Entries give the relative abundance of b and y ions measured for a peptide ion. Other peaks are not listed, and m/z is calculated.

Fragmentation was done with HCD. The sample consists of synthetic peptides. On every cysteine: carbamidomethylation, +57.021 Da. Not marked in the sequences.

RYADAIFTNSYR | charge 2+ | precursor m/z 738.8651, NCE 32
175.119 Th, 60 y1
320.172 Th, 4 b2
338.182 Th, 5 y2
391.209 Th, 5 b3
419.216 Th, 2 b7++
425.214 Th, 4 y3
469.740 Th, 2 b8++
506.236 Th, 100 b4
539.257 Th, 3 y4
570.278 Th, 5 b10++
577.273 Th, 8 b5
640.305 Th, 5 y5
690.357 Th, 24 b6
787.373 Th, 12 y6
837.425 Th, 16 b7
900.457 Th, 8 y7
938.473 Th, 8 b8
971.495 Th, 96 y8
1052.516 Th, 8 b9
1086.521 Th, 9 y9
1139.548 Th, 9 b10
1157.559 Th, 14 y10
1302.611 Th, 9 b11
1320.622 Th, 23 y11

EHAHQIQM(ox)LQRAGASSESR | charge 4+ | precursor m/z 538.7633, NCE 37
159.073 Th, 1 b4+++
175.119 Th, 22 y1
262.151 Th, 100 y2
267.109 Th, 27 b2
283.132 Th, 1 y5++
302.135 Th, 21 b5++
338.146 Th, 25 b3
358.677 Th, 5 b6++
391.194 Th, 14 y3
422.707 Th, 8 b7++
460.731 Th, 13 y9++
475.205 Th, 27 b4
478.226 Th, 21 y4
506.253 Th, 1 b13+++
524.760 Th, 39 y10++
552.766 Th, 2 b9++
565.258 Th, 25 y5
581.302 Th, 68 y11++
603.263 Th, 33 b5
605.636 Th, 4 y16+++
629.315 Th, 4 y17+++
636.295 Th, 12 y6
654.820 Th, 28 y12++
693.316 Th, 26 y7
716.347 Th, 14 b6
718.849 Th, 27 y13++
764.353 Th, 27 y8
775.391 Th, 12 y14++
839.420 Th, 8 y15++
844.406 Th, 4 b7

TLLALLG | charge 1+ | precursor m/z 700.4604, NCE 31
189.123 Th, 7 y2
215.139 Th, 14 b2
302.207 Th, 5 y3
328.223 Th, 29 b3
373.245 Th, 6 y4
399.260 Th, 84 b4
486.329 Th, 5 y5
512.344 Th, 100 b5
625.428 Th, 39 b6

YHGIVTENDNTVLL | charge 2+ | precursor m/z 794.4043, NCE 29
132.102 Th, 4 y1
245.186 Th, 79 y2
301.130 Th, 27 b2
344.254 Th, 4 y3
358.151 Th, 8 b3
471.235 Th, 17 b4
515.235 Th, 4 b9++
570.303 Th, 35 b5
572.257 Th, 12 b10++
622.781 Th, 100 b11++
671.351 Th, 9 b6
672.315 Th, 7 b12++
728.857 Th, 3 b13++
800.394 Th, 12 b7
914.437 Th, 11 b8
1029.464 Th, 17 b9
1143.506 Th, 15 b10
1244.554 Th, 37 b11
1343.623 Th, 47 b12
1456.707 Th, 3 b13

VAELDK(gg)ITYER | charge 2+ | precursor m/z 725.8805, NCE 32
171.113 Th, 51 b2
175.119 Th, 22 y1
300.155 Th, 44 b3
304.162 Th, 12 y2
462.251 Th, 6 y6++
467.225 Th, 24 y3
519.764 Th, 9 y7++
528.266 Th, 6 b5
568.273 Th, 87 y4
576.306 Th, 15 y8++
676.346 Th, 11 y10++
681.357 Th, 64 y5
923.495 Th, 42 y6
1038.521 Th, 100 y7
1151.605 Th, 50 y8
1280.648 Th, 31 y9
1351.685 Th, 13 y10

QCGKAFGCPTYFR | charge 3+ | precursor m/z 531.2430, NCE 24
175.119 Th, 5 y1
289.096 Th, 5 b2
322.187 Th, 5 y2
342.179 Th, 66 y5++
375.174 Th, 12 b7++
422.195 Th, 7 y6++
455.189 Th, 7 b8++
485.251 Th, 15 y3
586.298 Th, 12 y4
652.316 Th, 27 y11++
683.351 Th, 100 y5
732.332 Th, 29 y12++
749.340 Th, 7 b7
900.403 Th, 5 y7

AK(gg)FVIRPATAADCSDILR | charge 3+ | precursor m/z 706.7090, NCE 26
175.119 Th, 1 y1
314.182 Th, 11 b2
401.287 Th, 2 y3
415.256 Th, 2 b6++
439.705 Th, 1 y7++
461.251 Th, 4 b3
499.301 Th, 1 b8++
516.314 Th, 2 y4
549.825 Th, 2 b9++
560.319 Th, 2 b4
585.343 Th, 4 b10++
603.346 Th, 3 y5
620.862 Th, 4 b11++
645.311 Th, 2 y12++
673.403 Th, 2 b5
678.375 Th, 2 b12++
723.362 Th, 9 y13++
763.377 Th, 6 y6
779.904 Th, 14 y14++
829.438 Th, 23 y15++
859.420 Th, 1 b15++
878.404 Th, 6 y7
902.972 Th, 100 y16++
949.441 Th, 5 y8
972.504 Th, 1 b17++
1020.478 Th, 3 y9
1121.526 Th, 2 y10
1289.615 Th, 2 y12

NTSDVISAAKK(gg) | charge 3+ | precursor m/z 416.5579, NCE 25
131.081 Th, 3 y1++
216.098 Th, 21 b2
261.156 Th, 6 y1
266.166 Th, 2 y4++
303.130 Th, 1 b3
309.682 Th, 8 y5++
366.224 Th, 6 y6++
389.251 Th, 10 y2
415.758 Th, 3 y7++
418.157 Th, 18 b4
460.288 Th, 22 y3
516.788 Th, 3 y9++
517.225 Th, 21 b5
531.325 Th, 24 y4
567.312 Th, 7 y10++
618.357 Th, 100 y5
630.309 Th, 2 b6
731.441 Th, 26 y6
830.509 Th, 3 y7
945.536 Th, 2 y8

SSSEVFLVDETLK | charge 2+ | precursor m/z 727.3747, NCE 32
147.113 Th, 6 y1
175.071 Th, 10 b2
260.197 Th, 6 y2
262.103 Th, 3 b3
361.245 Th, 12 y3
391.146 Th, 20 b4
490.214 Th, 7 b5
490.287 Th, 14 y4
605.314 Th, 29 y5
637.283 Th, 4 b6
704.383 Th, 40 y6
750.367 Th, 2 b7
817.467 Th, 44 y7
964.535 Th, 100 y8
1063.603 Th, 32 y9
1192.646 Th, 11 y10
1279.678 Th, 8 y11

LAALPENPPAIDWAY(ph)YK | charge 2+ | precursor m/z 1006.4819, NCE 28
147.113 Th, 2 y1
185.128 Th, 22 b2
256.166 Th, 91 b3
310.176 Th, 4 y2
369.250 Th, 15 b4
553.206 Th, 11 y3
624.243 Th, 11 y4
652.292 Th, 18 y10++
709.313 Th, 4 y11++
810.322 Th, 16 y5
822.361 Th, 74 y13++
878.903 Th, 12 y14++
925.349 Th, 9 y6
1038.433 Th, 4 y7
1109.470 Th, 5 y8
1206.523 Th, 29 y9
1303.576 Th, 100 y10
1417.619 Th, 11 y11
1643.714 Th, 54 y13

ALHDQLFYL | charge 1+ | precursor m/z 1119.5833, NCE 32
185.128 Th, 2 b2
295.165 Th, 3 y2
322.187 Th, 43 b3
437.214 Th, 44 b4
565.273 Th, 100 b5
678.357 Th, 80 b6
825.425 Th, 49 b7
935.462 Th, 10 y7
988.489 Th, 17 b8

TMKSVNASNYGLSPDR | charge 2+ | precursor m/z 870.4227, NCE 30
175.119 Th, 29 y1
233.095 Th, 6 b2
387.199 Th, 24 y3
448.222 Th, 24 b4
474.231 Th, 24 y4
547.291 Th, 24 b5
644.336 Th, 29 y6
754.379 Th, 94 y14++
807.400 Th, 24 y7
819.899 Th, 12 y15++
921.442 Th, 18 y8
1008.474 Th, 53 y9
1079.512 Th, 53 y10
1193.555 Th, 100 y11
1292.623 Th, 47 y12
1379.655 Th, 82 y13

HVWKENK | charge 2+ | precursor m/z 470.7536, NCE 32
147.113 Th, 71 y1
237.135 Th, 95 b2
261.156 Th, 52 y2
340.679 Th, 40 b5++
390.198 Th, 23 y3
518.293 Th, 11 y4
680.352 Th, 13 b5
704.373 Th, 100 y5
794.394 Th, 8 b6
803.441 Th, 42 y6